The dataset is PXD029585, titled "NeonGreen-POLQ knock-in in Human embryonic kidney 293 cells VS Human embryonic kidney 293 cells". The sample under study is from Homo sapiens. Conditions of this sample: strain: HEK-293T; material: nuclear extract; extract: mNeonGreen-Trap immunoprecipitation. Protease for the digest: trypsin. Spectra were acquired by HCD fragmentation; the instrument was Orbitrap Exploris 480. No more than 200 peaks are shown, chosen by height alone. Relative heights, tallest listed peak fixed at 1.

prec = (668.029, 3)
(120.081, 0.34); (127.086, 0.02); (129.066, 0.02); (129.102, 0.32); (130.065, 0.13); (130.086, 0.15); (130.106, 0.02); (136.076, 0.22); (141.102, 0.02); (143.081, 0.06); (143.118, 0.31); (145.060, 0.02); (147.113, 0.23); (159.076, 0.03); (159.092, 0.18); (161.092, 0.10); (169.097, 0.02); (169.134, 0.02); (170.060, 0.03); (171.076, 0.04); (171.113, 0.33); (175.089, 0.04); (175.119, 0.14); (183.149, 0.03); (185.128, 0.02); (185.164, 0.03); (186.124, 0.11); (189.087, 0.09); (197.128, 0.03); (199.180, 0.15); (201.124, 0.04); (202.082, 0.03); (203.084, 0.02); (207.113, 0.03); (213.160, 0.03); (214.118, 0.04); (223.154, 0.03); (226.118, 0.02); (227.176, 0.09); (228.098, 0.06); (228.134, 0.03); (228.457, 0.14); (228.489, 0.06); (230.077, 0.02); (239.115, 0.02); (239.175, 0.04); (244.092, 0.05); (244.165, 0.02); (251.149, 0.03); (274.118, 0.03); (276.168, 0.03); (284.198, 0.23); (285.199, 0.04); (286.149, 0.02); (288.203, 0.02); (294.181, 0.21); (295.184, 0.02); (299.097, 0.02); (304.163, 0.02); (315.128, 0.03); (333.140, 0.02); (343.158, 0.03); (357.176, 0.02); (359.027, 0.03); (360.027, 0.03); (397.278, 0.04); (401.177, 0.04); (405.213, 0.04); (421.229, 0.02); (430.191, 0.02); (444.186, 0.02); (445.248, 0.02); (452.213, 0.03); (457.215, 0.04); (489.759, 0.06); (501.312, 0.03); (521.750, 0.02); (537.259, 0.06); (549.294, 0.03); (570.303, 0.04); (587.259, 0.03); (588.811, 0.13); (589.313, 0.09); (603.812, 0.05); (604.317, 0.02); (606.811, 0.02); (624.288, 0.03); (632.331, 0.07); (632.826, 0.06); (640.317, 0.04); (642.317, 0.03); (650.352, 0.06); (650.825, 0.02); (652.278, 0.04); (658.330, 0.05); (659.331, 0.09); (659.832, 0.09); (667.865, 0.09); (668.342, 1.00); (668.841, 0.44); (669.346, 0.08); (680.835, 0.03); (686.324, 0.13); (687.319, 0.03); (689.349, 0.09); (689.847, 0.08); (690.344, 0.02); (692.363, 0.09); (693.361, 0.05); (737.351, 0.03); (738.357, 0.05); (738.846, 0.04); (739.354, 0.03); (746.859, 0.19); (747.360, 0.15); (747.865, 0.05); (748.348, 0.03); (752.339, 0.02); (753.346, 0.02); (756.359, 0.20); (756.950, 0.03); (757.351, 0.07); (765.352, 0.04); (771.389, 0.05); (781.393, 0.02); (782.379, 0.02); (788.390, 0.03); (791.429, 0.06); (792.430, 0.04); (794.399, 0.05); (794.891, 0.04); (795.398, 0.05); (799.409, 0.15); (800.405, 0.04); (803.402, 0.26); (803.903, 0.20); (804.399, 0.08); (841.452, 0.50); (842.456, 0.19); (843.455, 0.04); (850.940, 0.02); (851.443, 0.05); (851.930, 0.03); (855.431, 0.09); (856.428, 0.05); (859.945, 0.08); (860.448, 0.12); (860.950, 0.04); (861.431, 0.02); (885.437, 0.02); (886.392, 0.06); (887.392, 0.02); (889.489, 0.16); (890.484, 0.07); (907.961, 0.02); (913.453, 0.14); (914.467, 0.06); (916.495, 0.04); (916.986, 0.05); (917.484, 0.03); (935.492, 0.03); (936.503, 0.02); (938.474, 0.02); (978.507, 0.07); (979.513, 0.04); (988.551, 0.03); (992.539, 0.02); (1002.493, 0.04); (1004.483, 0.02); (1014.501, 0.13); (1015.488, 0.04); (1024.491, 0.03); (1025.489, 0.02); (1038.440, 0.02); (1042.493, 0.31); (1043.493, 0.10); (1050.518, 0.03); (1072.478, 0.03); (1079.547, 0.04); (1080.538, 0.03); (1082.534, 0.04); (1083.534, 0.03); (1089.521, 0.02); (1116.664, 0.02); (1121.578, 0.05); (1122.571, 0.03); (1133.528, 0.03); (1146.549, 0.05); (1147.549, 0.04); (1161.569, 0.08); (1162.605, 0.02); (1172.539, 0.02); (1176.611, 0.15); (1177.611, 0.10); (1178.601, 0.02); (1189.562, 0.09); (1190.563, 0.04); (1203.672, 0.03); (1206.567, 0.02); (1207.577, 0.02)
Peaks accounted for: 175.119 y(1)+, 288.203 y(2)+, 501.312 y(4)+, 841.452 y(7)+, 421.229 y(7)++, 978.507 y(8)+, 489.759 y(8)++, 1079.547 y(9)+, 1176.611 y(10)+, 588.811 y(10)++, 632.331 y(11)++, 689.349 y(12)++, 746.859 y(13)++, 803.402 y(14)++, 859.945 y(15)++, 916.495 y(16)++, 171.113 b(2)+, 284.198 b(3)+, 397.278 b(4)+, 680.835 y(12)-NH3++, 738.357 y(13)-NH3++, 794.399 y(14)-H2O++, 794.891 y(14)-NH3++, 850.940 y(15)-H2O++, 851.443 y(15)-NH3++, 907.961 y(16)-NH3++, 799.409 b(15)-H2O++, 143.118 a(2)+, 343.158 int. LDN, 430.191 int. LDNS, 285.199 b(3)+ M+1, 589.313 y(10)++ M+1, 689.847 y(12)++ M+1, 690.344 y(12)++ M+2, 747.360 y(13)++ M+1, 747.865 y(13)++ M+2, 795.398 y(14)-NH3++ M+1, 803.903 y(14)++ M+1, 804.399 y(14)++ M+2, 842.456 y(7)+ M+1, 843.455 y(7)+ M+2, 860.448 y(15)++ M+1, 860.950 y(15)++ M+2, 979.513 y(8)+ M+1, 1177.611 y(10)+ M+1
Candidate sequences:
#1 AVLLLDNSPTHPNENVLR (99%)
Calculated mass: 2001.0643 Da
Share of listed intensity explained: 32%
Bond coverage: 13 of 17
Protein match: Jerky protein homolog-like (JRKL, Q9Y4A0)
Taxon: Homo sapiens